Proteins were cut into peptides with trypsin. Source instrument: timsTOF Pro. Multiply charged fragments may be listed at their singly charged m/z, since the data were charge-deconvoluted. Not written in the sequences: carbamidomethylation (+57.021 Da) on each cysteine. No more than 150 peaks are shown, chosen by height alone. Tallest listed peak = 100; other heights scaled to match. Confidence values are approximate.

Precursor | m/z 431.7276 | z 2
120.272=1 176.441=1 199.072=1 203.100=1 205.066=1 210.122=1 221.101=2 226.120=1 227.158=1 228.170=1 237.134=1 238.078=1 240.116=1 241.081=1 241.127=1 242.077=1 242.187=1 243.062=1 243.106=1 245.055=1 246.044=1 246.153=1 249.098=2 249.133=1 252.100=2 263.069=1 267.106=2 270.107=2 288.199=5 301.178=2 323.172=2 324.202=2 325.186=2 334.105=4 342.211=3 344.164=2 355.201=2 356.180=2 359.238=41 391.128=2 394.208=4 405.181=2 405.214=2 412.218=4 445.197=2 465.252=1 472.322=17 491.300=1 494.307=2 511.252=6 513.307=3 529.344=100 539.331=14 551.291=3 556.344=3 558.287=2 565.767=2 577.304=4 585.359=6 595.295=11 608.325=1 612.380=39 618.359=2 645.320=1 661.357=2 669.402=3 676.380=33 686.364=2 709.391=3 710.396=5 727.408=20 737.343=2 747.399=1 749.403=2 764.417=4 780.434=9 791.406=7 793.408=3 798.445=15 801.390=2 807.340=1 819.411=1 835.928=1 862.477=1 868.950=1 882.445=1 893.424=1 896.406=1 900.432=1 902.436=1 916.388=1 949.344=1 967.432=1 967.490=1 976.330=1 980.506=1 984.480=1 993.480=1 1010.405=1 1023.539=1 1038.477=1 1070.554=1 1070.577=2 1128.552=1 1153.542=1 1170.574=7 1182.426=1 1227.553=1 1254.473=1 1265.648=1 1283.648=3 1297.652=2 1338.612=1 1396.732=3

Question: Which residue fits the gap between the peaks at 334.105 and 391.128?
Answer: Difference 57.023, in line with glycine (G) (residue mass 57.021).

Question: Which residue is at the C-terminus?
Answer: Arginine, written R.

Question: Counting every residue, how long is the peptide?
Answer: Residues: 8.

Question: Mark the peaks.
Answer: 288.199 [y2 +IR], 359.238 [y3 +A], 472.322 [y4 +I], 529.344 [y5 +G], 676.380 [y6 +M[Oxidation]], 791.406 [y7 +D], 334.105 [b3 +ADM[Oxidation]], 391.128 [b4 +G], 342.211 [y3-NH3], 612.380 [y6-CH4SO], 727.408 [y7-CH4SO], 270.107 [b3-CH4SO], 511.252 [b6-CH4SO], 263.069 [DM[Oxidation] internal]

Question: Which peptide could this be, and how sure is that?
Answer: ADM[Oxidation]GIAIR
Est. probability: 0.99

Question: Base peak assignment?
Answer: Peak m/z 529.344 -> y5: the last 5 residues (GIAIR), charge 1+.